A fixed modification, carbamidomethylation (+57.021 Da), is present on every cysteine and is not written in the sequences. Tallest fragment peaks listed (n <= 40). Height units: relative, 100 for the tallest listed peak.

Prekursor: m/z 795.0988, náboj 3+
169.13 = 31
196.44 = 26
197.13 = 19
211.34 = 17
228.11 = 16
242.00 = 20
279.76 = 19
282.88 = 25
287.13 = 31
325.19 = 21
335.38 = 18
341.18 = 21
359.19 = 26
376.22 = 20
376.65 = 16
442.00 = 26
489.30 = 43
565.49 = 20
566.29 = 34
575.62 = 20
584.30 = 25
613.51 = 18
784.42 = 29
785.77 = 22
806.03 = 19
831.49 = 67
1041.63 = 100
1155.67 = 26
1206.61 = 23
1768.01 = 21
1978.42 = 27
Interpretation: PVQTSAVTGQASTNPLTQIIQTK [90%]
Elemental formula: C102H175N29O36; Cleavages seen: 9 of 22; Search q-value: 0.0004; Order not fixed by the main ion series: P1-V2, T4-A6, V7-T8, G9-T13, P15-L16, T17-I19, Q21-K23
Fragment assignments: 1041.63 -> y9; 831.49 -> y7; 489.30 -> y4; 566.29 -> b6-H2O; 287.13 -> internal TGQ; 169.13 -> a2; 784.42 -> b8; 1155.67 -> y10; 359.19 -> y3-NH3; 584.30 -> b6; 325.19 -> b3; 376.22 -> y3; 197.13 -> b2

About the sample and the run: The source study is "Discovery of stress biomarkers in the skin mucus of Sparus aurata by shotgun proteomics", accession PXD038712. This sample is of Sparus aurata origin. The sample: material: skin mucus; treatment: hypoxia. Digested with trypsin. Which instrument? Q Exactive.